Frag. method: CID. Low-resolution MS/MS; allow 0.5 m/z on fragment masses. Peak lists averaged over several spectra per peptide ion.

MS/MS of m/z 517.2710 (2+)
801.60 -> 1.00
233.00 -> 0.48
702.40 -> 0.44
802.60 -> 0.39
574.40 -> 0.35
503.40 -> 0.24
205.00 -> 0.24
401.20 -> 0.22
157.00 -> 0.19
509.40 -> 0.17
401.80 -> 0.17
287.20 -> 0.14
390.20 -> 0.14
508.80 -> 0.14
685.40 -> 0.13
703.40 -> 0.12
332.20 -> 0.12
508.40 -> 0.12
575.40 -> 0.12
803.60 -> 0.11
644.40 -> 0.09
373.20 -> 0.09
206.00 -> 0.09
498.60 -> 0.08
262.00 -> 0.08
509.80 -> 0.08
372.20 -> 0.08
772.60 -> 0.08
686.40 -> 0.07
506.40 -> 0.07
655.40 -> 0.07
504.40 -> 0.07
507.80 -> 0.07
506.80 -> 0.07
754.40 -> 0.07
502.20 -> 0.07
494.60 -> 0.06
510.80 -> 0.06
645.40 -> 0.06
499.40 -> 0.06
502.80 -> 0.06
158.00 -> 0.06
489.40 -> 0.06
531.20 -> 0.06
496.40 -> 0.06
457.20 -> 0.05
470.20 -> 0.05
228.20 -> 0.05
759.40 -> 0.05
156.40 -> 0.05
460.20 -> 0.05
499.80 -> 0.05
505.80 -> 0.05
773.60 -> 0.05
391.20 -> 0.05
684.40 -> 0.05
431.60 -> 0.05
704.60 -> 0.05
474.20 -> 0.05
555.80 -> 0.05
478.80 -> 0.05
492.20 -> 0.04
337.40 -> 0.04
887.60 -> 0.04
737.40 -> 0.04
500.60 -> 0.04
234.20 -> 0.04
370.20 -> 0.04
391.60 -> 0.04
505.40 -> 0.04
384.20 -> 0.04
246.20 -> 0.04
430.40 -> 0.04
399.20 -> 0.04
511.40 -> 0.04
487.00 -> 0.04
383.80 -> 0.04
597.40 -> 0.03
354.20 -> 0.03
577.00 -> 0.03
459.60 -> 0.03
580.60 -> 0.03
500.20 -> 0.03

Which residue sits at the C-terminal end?
Lysine [K].

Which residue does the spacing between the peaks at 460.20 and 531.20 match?
The gap comes to 71.00. The residue that fits is alanine (A), residue mass 71.04.

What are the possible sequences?
TMVQALQDK, confident, 99%

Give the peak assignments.
205.00 a_2
233.00 b_2
332.20 b_3
372.20 y_3-H2O
373.20 y_3-NH3
390.20 y_3
391.20 y_3 isotope
401.20 y_7²⁺
460.20 b_4
503.40 y_4
504.40 y_4 isotope
508.40 p-H2O²⁺
531.20 b_5
574.40 y_5
575.40 y_5 isotope
644.40 b_6
684.40 y_6-H2O
685.40 y_6-NH3
686.40 y_6-NH3 isotope
702.40 y_6
703.40 y_6 isotope
754.40 b_7-H2O
801.60 y_7
802.60 y_7 isotope
887.60 b_8

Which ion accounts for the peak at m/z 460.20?
Peak m/z 460.20 -> b_4: the first 4 residues (TMVQ), charge 1+.

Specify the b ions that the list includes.
b2, b3, b4, b5, b6 and b8.